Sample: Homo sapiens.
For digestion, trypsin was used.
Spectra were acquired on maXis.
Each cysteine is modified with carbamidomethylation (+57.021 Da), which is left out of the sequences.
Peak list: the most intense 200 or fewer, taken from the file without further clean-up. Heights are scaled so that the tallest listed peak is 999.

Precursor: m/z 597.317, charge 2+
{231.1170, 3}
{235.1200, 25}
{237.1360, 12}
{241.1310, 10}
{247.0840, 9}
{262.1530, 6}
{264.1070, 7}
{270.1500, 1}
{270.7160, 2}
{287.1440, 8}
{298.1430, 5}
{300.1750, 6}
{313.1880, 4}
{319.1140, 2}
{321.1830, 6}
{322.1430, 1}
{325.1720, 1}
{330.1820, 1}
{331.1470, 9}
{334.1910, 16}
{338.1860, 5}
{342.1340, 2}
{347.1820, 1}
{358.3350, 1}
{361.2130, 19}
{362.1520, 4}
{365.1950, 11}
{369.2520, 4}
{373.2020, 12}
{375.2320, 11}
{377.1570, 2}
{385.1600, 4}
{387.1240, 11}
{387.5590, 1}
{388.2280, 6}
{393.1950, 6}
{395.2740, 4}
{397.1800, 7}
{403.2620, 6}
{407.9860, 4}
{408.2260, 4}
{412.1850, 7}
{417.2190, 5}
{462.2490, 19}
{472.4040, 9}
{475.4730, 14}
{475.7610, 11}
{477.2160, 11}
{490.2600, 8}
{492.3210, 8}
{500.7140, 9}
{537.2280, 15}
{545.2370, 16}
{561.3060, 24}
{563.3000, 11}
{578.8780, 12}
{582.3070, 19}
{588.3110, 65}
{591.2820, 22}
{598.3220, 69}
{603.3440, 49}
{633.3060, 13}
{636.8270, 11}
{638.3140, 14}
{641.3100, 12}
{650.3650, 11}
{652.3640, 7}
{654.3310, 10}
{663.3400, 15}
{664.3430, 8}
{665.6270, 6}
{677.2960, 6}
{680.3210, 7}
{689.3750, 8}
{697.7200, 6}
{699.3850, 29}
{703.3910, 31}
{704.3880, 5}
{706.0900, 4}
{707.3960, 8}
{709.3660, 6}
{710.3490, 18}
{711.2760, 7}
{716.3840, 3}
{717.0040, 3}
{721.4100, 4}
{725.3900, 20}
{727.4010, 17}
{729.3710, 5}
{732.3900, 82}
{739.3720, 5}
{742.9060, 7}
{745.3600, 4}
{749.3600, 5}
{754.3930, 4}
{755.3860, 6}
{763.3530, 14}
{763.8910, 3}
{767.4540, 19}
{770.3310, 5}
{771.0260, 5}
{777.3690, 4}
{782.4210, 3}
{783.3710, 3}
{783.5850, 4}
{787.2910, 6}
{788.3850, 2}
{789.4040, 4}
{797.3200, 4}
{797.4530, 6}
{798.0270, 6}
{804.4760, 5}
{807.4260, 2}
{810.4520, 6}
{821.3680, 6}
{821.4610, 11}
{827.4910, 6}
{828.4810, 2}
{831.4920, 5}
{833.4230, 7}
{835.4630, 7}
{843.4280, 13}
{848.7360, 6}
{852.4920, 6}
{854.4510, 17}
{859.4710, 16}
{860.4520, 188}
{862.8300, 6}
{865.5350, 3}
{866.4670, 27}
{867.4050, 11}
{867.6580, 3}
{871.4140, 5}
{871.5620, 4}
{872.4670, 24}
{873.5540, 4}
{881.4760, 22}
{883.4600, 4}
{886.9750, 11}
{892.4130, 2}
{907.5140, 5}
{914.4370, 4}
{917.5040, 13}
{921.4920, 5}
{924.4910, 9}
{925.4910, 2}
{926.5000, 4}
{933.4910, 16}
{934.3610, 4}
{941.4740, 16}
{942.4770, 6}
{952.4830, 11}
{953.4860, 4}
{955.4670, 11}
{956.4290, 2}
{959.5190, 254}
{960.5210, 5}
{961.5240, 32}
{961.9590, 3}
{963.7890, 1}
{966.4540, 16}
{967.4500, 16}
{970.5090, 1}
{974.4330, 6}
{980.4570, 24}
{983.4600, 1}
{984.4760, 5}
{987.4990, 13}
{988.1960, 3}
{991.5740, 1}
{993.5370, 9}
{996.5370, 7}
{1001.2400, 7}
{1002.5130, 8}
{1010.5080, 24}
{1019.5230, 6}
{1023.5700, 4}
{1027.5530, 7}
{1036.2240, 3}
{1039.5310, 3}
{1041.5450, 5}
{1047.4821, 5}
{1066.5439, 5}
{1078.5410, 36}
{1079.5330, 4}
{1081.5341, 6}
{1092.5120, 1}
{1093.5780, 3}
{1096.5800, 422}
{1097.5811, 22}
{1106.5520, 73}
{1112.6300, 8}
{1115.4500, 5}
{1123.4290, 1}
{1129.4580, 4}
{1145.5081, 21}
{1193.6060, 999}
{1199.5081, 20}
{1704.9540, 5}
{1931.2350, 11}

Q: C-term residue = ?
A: R (arginine).

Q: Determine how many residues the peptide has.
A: It has 10 residues.

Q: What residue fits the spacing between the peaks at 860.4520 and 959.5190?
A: The spacing comes out at 99.0670. That corresponds to valine (V), residue mass 99.0684.

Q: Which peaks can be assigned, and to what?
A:
y2: 262.1530
y4: 490.2600
y5: 603.3440
y6: 732.3900
y7: 860.4520
y8: 959.5190
y9: 1096.5800
b2: 235.1200
b3: 334.1910
b4: 462.2490
b5: 591.2820
b7: 833.4230
b7++: 417.2190
b9: 1019.5230
y7-NH3: 843.4280
b5-H2O++: 287.1440
a5: 563.3000
precursor-H2O++: 588.3110
int HVQ: 365.1950
y8 iso1: 960.5210
y9 iso1: 1097.5811

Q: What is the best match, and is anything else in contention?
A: PHVQEIEVSR - firm

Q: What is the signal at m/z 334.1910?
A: The ion b3 accounts for m/z 334.1910: the first 3 residues (PHV), charge 1+.

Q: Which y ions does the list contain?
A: y2, y4, y5, y6, y7, y8 and y9.